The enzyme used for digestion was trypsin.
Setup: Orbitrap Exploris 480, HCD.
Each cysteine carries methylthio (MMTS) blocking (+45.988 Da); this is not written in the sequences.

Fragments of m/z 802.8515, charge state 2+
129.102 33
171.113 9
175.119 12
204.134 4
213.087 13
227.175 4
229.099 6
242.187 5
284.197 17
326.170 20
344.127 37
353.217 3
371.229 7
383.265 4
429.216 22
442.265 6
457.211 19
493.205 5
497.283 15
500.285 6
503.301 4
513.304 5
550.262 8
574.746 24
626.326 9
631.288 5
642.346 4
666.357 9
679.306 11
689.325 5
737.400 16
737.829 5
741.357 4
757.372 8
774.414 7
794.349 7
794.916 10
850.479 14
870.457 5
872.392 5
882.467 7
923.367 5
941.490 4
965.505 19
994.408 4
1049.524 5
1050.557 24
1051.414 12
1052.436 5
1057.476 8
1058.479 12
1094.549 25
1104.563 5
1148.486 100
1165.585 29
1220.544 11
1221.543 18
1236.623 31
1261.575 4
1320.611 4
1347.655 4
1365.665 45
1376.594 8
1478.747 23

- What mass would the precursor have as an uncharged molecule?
  1603.688 Da, i.e. (m/z − 1.00728) × 2.

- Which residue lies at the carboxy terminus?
  That is arginine (R).

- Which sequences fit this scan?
  MPDLPGAEDEPYDR - 0.99

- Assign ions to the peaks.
  175.119 y1 | 229.099 b2 | 326.170 int(PDL) | 344.127 b3 | 429.216 a4 | 457.211 b4 | 550.262 y4 | 574.746 y10^2 | 631.288 y11^2 | 679.306 y5 | 923.367 y7 | 994.408 y8 | 1148.486 y10 | 1261.575 y11 | 1376.594 y12

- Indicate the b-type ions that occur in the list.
  b2, b3 and b4.

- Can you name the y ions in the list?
  y1, y4, y5, y7, y8, y10, y11 and y12.

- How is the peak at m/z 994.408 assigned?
  m/z 994.408: y8, the last 8 residues (AEDEPYDR), charge 1+.

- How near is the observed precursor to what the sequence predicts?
  The m/z calculates to 802.8485, so the error is +3.7 ppm.